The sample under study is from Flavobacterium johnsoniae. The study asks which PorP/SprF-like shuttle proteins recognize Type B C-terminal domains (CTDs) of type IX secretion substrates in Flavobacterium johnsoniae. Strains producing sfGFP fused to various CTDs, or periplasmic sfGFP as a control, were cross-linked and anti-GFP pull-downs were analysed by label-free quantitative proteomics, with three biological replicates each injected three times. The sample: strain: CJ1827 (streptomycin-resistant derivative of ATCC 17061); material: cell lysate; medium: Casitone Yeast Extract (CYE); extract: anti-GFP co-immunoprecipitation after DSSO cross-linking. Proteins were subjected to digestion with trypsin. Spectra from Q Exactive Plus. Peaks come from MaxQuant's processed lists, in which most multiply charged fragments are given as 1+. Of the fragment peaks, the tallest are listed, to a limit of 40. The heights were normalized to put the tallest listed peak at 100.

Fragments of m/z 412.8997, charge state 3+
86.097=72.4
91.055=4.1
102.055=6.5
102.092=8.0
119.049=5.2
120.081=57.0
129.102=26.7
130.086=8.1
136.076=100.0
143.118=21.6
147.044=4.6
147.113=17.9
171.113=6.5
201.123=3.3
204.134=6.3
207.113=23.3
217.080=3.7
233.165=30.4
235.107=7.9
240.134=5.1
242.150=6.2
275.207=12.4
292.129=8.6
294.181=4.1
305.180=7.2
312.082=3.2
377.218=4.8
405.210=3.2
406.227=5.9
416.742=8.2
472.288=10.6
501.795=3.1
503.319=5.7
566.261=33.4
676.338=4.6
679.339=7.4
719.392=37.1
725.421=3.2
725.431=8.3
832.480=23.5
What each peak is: L/I immonium (86.097), E immonium (102.055), y1-18 (129.102), y1-17 (130.086), Y immonium (136.076), internal-GI-28 (143.118), y1 (147.113), internal-GI (171.113), internal-IS (201.123), a2 (207.113), internal-SE (217.080), b2 (235.107), internal-AGI (242.150), y2 (275.207), b3 (292.129), a4 (377.218), b4 (405.210), y7^2 (416.742), y9^2 (501.795), y4 (503.319), y6 (719.392), y7 (832.480)
Best hit: YAGIISEVEKK (confidence 99%)
PTMs: none
Chemical formula: C56H93N13O18
Matched intensity: 66%
Measured neutral mass: 1235.677 Da
Stretches of unproven order: Y1-A2, S6-E7, V8-E9